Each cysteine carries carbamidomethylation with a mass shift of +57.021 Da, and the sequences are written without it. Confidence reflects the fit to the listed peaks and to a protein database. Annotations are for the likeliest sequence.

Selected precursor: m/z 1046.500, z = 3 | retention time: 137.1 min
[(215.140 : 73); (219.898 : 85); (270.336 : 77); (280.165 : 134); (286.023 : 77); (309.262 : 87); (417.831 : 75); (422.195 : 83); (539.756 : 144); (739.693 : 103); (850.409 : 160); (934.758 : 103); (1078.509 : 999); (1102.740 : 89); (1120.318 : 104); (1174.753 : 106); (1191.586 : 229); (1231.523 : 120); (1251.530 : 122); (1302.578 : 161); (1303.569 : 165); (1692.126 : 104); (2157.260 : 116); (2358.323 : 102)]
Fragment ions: y8+ = 850.409 | y10+ +PM = 1078.509 | y10++ = 539.756 | y11+ +I = 1191.586 | b11+ = 1231.523 | b12+ +A = 1302.578
First choice: WTSEGEGHFSIAPSPLSYIPMTGTELSDK
Confidence: low, 60%

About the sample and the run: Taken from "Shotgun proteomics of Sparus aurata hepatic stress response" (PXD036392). Organism: Sparus aurata. The digestion used trypsin. The peptides were measured on Q Exactive.